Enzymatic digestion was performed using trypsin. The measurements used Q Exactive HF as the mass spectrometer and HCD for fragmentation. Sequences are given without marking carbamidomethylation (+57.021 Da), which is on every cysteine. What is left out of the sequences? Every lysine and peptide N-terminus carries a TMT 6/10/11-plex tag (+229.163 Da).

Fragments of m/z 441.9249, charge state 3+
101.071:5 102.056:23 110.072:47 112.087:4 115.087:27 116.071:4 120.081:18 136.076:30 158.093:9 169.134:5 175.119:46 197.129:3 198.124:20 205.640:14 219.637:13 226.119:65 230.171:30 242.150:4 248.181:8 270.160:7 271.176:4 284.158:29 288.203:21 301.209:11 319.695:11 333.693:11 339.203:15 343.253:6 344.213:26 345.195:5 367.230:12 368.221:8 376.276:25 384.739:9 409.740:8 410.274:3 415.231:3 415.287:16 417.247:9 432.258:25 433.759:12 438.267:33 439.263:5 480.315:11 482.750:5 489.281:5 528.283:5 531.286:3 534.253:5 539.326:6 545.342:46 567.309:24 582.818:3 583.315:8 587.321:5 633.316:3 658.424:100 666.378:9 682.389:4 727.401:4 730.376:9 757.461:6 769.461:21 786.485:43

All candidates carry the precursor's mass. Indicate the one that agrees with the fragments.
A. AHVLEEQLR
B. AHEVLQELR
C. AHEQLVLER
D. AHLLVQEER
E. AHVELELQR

Option B.

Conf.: almost certain
Peak labels: immonium Q (101.07), immonium E (102.06), immonium H (110.07), immonium R-NH3 (112.09), y1-NH3 (158.09), y1 (175.12), b2²⁺ (219.64), intact tag (230.17), y2-NH3 (271.18), b3²⁺ (284.16), y2 (288.20), b1 (301.21), b4²⁺ (333.69), a2 (410.27), y3 (417.25), b2 (438.27), y4-NH3 (528.28), b3 (567.31), b4 (666.38), y6 (757.46)